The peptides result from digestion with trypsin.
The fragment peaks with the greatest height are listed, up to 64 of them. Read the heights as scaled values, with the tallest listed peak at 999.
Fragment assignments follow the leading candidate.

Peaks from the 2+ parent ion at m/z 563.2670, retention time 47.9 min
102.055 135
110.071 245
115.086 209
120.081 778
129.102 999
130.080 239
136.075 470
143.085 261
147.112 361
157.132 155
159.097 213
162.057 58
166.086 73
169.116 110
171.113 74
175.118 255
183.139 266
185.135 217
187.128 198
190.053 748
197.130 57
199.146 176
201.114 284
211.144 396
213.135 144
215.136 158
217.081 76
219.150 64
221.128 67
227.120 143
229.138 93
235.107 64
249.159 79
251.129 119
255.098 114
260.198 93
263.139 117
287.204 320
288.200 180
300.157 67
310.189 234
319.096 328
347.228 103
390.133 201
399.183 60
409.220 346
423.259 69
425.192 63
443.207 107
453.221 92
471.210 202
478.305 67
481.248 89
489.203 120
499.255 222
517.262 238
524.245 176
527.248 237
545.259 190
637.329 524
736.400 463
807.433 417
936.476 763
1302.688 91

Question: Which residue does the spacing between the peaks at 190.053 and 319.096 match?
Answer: Between the peaks lies a gap of 129.043, matching glutamate (E), for which the residue mass is 129.043.

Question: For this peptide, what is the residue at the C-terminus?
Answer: R (arginine).

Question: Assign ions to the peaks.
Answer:
imm(E): 102.055
imm(F): 120.081
a1: 162.057
y1: 175.118
b1: 190.053
b2-CH4SO: 255.098
int. EAV: 300.157
b2: 319.096
b3: 390.133
y3: 409.220
b4: 489.203
y4: 524.245
y5: 637.329
y6: 736.400
y7: 807.433
y8: 936.476

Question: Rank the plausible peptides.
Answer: [Acetyl]-M[Oxidation]EAVLDFSR
Match probability: 99%
Alternative assignments: none in contention

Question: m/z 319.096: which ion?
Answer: m/z 319.096 is due to b2, that is, the first 2 residues (ME), charge 1+.

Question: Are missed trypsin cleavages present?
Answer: Count: 0.

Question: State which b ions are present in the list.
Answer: b1, b2, b3 and b4.